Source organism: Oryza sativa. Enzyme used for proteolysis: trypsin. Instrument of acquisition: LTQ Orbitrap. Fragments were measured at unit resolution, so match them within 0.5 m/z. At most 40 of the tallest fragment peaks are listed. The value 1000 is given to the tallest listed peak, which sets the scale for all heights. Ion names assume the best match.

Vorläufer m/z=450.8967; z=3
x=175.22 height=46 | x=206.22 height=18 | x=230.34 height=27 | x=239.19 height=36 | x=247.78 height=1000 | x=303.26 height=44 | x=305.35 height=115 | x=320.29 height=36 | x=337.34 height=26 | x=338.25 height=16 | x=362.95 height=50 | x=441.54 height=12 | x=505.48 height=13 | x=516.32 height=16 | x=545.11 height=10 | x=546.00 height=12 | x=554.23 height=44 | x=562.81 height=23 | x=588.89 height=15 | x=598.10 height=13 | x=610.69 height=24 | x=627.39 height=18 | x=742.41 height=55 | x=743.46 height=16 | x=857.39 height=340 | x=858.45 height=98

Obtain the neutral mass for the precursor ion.
1349.668 Da, i.e. (m/z − 1.00728) × 3.

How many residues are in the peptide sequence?
Residues: 10.

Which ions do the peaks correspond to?
y1 = 175.22, y3++ = 247.78, y4++ or b5-H2O++ = 305.35, y7+++ = 337.34, y8++ = 562.81, b5 = 627.39, b6 = 742.41, b6 13C = 743.46, b7 = 857.39, b7 13C = 858.45

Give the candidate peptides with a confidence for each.
IIDREDDYRR
Conf.: 99%

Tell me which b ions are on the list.
b5, b6 and b7.

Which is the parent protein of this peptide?
TOG domain-containing protein (OsJ_05362, A3A338), residues 109 to 118; it is shared, with other genes numbering 3.

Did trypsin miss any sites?
Missed cleavage count: 2; located after R4 and R9.